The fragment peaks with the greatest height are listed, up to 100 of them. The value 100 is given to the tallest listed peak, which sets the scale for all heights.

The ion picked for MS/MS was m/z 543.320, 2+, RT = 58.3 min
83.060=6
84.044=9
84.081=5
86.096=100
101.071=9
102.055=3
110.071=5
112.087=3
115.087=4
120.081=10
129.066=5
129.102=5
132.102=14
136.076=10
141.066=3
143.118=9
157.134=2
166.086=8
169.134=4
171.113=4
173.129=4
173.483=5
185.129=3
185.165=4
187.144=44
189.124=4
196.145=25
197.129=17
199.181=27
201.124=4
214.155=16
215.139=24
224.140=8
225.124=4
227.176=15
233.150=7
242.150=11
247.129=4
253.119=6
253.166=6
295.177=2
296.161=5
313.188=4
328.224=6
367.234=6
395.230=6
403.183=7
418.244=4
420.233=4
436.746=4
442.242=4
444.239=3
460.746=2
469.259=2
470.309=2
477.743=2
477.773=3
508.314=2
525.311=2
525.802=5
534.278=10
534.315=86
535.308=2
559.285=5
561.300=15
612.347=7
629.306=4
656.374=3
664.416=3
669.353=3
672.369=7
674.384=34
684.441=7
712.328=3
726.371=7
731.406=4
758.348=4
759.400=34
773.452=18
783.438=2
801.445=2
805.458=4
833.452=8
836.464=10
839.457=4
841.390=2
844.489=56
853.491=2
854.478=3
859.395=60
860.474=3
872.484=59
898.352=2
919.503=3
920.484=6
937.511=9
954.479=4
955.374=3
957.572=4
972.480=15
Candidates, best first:
  QLAVIRGDTL (secure)
Bond coverage: 7 of 9; Organism: Homo sapiens; Observed mass: 1084.625 Da; Order taken from the database: R6-D8
Explained peaks:
84.044	imm Q-NH3
86.096	imm L/I
101.071	a(1)+
112.087	imm R-NH3
132.102	y(1)+
143.118	internal AV-CO
157.134	internal LA-CO
171.113	internal AV
185.129	internal LA
214.155	a(2)+
215.139	y(2)-H2O+
224.140	b(2)-H2O+
225.124	b(2)-NH3+
233.150	y(2)+
242.150	b(2)+
295.177	b(3)-H2O+
296.161	b(3)-NH3+
313.188	b(3)+
395.230	b(4)-NH3+
418.244	b(8)-H2O++
442.242	internal IRGD
469.259	b(9)-NH3++
477.773	b(9)++
508.314	b(5)-NH3+
534.315	precursor-H2O++
561.300	y(5)+
656.374	y(6)-H2O+
664.416	b(6)-NH3+
674.384	y(6)+
773.452	y(7)+
836.464	b(8)-NH3+
844.489	y(8)+
853.491	b(8)+
937.511	b(9)-NH3+
957.572	y(9)+

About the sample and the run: Organism: Homo sapiens. Take into account that no protease digestion was applied to these peptides. How were the spectra acquired? On Orbitrap Fusion, using HCD.